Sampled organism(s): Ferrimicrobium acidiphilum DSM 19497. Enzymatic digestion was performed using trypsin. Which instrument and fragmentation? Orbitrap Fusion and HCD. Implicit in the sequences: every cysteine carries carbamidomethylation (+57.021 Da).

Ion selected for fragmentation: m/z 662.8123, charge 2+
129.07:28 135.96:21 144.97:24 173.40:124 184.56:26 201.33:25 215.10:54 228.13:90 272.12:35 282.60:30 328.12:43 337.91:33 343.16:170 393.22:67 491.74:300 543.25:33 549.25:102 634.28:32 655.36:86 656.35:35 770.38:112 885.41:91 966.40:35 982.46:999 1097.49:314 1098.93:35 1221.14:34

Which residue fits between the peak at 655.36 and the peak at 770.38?
The gap is 115.02, which matches aspartate (D), residue mass 115.03.

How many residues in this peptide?
It contains 12 residues.

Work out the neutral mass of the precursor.
Taking the proton mass 1.00728 off the m/z and then multiplying by 2 gives 1323.610 Da.

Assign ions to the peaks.
y3 +AFR 393.22
y5 +YV 655.36
y6 +D 770.38
y7 +D 885.41
y8 +P 982.46
y8^2 491.74
y9 +D 1097.49
y9^2 549.25
b2 +AG 129.07
b3 +V 228.13
b4 +D 343.16
int. VD 215.10
int. GVD 272.12
int. DPD 328.12

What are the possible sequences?
AGVDPDDYVAFR, near certain, 99%

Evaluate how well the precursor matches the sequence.
Calculated m/z: 662.8120; error: +0.4 ppm.